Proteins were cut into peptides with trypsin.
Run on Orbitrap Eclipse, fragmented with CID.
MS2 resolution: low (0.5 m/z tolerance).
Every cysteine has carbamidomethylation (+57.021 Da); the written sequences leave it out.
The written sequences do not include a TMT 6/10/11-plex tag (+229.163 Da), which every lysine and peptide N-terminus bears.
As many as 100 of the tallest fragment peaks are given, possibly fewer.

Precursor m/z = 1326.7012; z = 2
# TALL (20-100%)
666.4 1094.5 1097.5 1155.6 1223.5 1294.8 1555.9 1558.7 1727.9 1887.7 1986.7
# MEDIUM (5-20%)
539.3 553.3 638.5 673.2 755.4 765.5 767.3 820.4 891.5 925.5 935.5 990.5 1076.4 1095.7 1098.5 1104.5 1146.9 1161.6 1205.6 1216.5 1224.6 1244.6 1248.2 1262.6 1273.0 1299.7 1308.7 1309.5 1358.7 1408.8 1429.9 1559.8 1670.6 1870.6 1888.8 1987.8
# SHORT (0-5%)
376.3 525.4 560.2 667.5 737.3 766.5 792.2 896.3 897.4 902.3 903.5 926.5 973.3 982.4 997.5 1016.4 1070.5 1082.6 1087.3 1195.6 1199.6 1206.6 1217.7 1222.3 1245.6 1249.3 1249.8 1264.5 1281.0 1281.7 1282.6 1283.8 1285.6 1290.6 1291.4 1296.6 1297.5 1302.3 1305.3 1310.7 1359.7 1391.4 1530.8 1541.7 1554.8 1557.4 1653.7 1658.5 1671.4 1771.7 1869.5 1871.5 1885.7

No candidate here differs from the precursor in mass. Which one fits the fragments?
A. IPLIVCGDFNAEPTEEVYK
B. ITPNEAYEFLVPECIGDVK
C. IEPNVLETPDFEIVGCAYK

A = IPLIVCGDFNAEPTEEVYK. Count the b and y ions that match: 27 for A, 6 for B and 7 for C.

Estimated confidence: 99%
Identified fragments: y7 (1094.5), y11 (1555.9), b12 (1558.7), y18++ (1155.6), b8 (1097.5), y9 (1294.8), y14 (1887.7), y13 (1727.9), y15 (1986.7), y8 (1223.5), b4 (666.4), y7 13C (1095.7), y10 (1408.8), b12 13C (1559.8), b5 (765.5), b11 (1429.9), y14 13C (1888.8), y2 (539.3), y3 or a4 (638.5), y15 13C (1987.8), b10 (1358.7), b3 (553.3), b8 13C (1098.5), y4 (767.3), y14-H2O++ (935.5), b6 (925.5), b9 (1244.6), y7-H2O (1076.4), y8 13C (1224.6), y8-H2O (1205.6), b15 (1885.7), b7 (982.4), b10 13C (1359.7), a12 (1530.8), b5 13C (766.5), y5 (896.3), y12-NH3 (1653.7), b12-NH3 (1541.7), b4 13C (667.5), b9 13C (1245.6), y1 (376.3), b6 13C (926.5), y6 (997.5), a3 (525.4)